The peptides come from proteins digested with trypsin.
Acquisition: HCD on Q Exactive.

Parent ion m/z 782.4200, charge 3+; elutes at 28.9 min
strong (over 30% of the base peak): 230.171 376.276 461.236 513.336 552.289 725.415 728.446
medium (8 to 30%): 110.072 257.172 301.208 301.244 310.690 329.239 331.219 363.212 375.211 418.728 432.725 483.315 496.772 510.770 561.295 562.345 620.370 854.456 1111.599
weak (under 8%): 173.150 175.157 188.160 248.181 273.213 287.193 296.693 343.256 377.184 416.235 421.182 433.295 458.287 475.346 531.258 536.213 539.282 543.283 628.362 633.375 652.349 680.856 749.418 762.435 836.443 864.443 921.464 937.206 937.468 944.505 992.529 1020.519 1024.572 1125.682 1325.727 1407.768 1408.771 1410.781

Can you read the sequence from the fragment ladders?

The precursor ion (m/z 782.4200, charge 3+) has a neutral mass of 2344.238 Da.

y series read C-terminus first; origin at water plus a proton (19.018):
y1 376.276: +357.258 = K(+229.16)
y2 513.336: +137.060 = H
y3 628.362: +115.026 = D
y4 725.415: +97.053 = P
y5 854.456: +129.041 = E
y7 1024.572: +170.116 = tentatively A + V, or G + L/I, order unknown
y8 1111.599: +87.027 = S
y10 1325.727: +214.128 = tentatively L/I + T, order unknown
Delta mass, final y ion to intact peptide (MH+): 1019.52 = an open gap

b series, N-terminal end first, starting from the mass of a proton (1.007):
b1 329.239: +328.232 = V with the terminal +229.16
b3 483.315: +154.076 = tentatively G + P, order unknown
b4 620.370: +137.055 = H
b5 749.418: +129.048 = E
b6 864.443: +115.025 = D
b7 921.464: +57.021 = G

Given the precursor mass, the b ion at 921.464 and the y ion at 1325.727 break bonds that are 99.06 apart: V

Combined: [TMT6plex]-V<gap 154.076>HEDGV<gap 214.128>S<gap 170.116>EPDHK[TMT6plex]. These steps give only the mass of each gap.

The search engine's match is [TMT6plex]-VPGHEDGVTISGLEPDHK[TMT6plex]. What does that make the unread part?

PG accounts for the 154.076 gap (calc. 154.074).
TI accounts for the 214.128 gap (calc. 214.132).
GL accounts for the 170.116 gap (calc. 170.106).
Whole peptide: calculated 2344.243 Da, measured 2344.238.

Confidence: near certain, 99%
Matched peaks: imm. H at 110.072, whole tag at 230.171, y2++ at 257.172, a1 at 301.244, b4++ at 310.690, b1 at 329.239, y4++ at 363.212, b5++ at 375.211, y1 at 376.276, y5-H2O++ at 418.728, int PGHE at 421.182, b6++ at 432.725, b7++ at 461.236, b3 at 483.315, b8++ at 510.770, y2 at 513.336, int PGHED at 536.213, b9-H2O++ at 552.289, b9++ at 561.295, b4 at 620.370, y3 at 628.362, b11-H2O++ at 652.349, b12-H2O++ at 680.856, y4 at 725.415, b5 at 749.418, y5-H2O at 836.443, y5 at 854.456, b6 at 864.443, b7 at 921.464, y7 at 1024.572, y8 at 1111.599, y10 at 1325.727, y11-NH3 at 1407.768, y11-NH3 isotope at 1408.771